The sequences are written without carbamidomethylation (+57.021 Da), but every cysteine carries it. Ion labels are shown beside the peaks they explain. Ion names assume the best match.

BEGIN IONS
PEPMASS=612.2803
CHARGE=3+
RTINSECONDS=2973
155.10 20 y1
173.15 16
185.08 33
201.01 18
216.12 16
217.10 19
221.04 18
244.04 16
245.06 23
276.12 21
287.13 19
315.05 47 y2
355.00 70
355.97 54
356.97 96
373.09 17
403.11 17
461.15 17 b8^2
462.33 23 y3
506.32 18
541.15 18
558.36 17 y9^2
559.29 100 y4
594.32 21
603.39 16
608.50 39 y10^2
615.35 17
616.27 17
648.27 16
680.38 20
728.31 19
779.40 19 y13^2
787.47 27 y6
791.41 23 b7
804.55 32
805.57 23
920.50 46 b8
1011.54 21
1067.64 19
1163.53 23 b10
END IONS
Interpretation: YNFHGTAEQDLPFCK(+8) (prob. 99%)
Elemental formula: C76[13C]6H115N19[15N]2O25S; Calculated monoisotopic mass: 1833.8236 Da; Precursor mass error: -2.4 ppm; Intensity explained: 36%; Bonds covered: 11 of 14; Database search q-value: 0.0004; Protein: Tyrosine-protein kinase CSK (CSK, P41240); Neutral mass: 1833.819 Da

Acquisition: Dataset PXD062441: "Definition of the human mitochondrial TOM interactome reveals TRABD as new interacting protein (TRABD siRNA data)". Species sampled: Homo sapiens. Sample details: strain: HEK293 Flp-In T-REx; material: whole cell lysate; medium: SILAC DMEM high glucose with 10% dialyzed FBS; time: 72 h after siRNA transfection; silac mix: TRABD siRNA versus non-targeting siRNA. Digested with trypsin. Instrument: Orbitrap Ascend, HCD. Fragment masses are of low resolution, good to about 0.5 m/z.